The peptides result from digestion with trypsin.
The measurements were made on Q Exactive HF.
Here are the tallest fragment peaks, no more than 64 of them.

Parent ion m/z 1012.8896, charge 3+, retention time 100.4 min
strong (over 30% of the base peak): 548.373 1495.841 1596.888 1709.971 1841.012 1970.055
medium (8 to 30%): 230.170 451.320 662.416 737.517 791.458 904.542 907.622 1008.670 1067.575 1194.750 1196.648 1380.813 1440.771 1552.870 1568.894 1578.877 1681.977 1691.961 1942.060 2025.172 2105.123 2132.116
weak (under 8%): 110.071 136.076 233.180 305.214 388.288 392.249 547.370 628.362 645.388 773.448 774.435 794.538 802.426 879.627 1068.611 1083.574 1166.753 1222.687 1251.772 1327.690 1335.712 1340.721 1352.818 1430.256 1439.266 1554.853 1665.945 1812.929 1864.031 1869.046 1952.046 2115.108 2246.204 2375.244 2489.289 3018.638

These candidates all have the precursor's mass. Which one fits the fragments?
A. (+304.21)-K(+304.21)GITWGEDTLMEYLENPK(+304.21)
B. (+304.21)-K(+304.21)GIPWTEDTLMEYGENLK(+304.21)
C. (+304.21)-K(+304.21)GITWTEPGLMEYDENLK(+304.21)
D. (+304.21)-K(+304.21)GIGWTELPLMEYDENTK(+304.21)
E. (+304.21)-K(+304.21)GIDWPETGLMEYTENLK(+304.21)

Candidate A. How many b and y ions match? 23 for A, 4 for B, 8 for C, 6 for D and 4 for E.

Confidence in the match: 0.99
Fragment matches:
mz,ion
136.076,Imm-Y
305.214,intact tag
451.320,y1
548.373,y2
645.388,y3-NH3
662.416,y3
737.517,b1
773.448,y4-H2O
774.435,y4-NH3
791.458,y4
794.538,b2
879.627,a3
904.542,y5
907.622,b3
1008.670,b4
1166.753,a5
1194.750,b5
1196.648,y7
1251.772,b6
1327.690,y8
1352.818,a7
1380.813,b7
1440.771,y9
1495.841,b8
1568.894,a9
1578.877,b9-H2O
1596.888,b9
1681.977,a10
1691.961,b10-H2O
1709.971,b10
1841.012,b11
1942.060,a12
1952.046,b12-H2O
1970.055,b12
2115.108,b13-H2O
2246.204,b14
2375.244,b15
2489.289,b16